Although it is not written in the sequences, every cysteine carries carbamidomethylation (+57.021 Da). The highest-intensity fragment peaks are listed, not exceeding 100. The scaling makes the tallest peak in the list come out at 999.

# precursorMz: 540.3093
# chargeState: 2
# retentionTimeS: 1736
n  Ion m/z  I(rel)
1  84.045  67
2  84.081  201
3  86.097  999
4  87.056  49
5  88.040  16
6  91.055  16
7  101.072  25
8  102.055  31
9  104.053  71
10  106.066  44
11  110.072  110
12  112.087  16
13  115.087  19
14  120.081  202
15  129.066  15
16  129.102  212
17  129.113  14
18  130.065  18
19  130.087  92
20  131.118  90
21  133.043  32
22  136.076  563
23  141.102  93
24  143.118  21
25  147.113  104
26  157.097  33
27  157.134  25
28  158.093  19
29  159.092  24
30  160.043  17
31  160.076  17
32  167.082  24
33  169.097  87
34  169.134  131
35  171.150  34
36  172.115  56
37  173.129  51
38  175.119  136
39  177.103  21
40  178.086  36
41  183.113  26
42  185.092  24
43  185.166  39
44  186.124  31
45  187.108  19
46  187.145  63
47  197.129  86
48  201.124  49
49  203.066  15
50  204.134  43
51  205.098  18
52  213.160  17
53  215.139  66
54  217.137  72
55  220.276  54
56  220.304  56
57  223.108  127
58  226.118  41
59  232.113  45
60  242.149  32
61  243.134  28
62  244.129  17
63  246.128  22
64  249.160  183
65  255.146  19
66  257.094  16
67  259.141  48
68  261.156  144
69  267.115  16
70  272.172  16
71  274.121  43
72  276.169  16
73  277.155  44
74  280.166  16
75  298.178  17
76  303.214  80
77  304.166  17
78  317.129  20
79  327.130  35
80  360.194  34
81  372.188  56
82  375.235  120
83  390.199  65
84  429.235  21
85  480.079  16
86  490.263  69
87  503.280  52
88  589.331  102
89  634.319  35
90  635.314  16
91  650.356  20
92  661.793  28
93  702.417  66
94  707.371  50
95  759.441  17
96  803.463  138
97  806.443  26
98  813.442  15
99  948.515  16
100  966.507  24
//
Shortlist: {"LYTLVDVTR": "near certain"}
Modified residues: none | Monoisotopic mass: 1078.6023 Da | Precursor error: +1.7 ppm | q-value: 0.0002 | Organism: Plasmodium falciparum | Observed mass: 1078.604 Da | Order taken from the database: L1-Y2
Peak labels: y1 +R (175.119), y2 +T (276.169), y3 +V (375.235), y4 +D (490.263), y5 +V (589.331), y6 +L (702.417), y7 +T (803.463), b2 +LY (277.155), y1-NH3 (158.093), y8-H2O (948.515), b3-H2O (360.194), a2 (249.160), TLVD internal (429.235), imm L/I (86.097), imm D (88.040), imm R-NH3 (112.087), imm R (129.113), imm Y (136.076)

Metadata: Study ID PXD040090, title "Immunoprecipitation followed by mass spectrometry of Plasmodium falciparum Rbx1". The biological source of the sample is Plasmodium falciparum 3D7. Sample details: genotype: episomal PfRbx1-myc expression; treatment: Myc-Trap immunoprecipitation; extract: anti-Myc immunoprecipitate eluate. The proteins had been digested by trypsin. The instrument in this experiment was Q Exactive HF; ions were fragmented by HCD.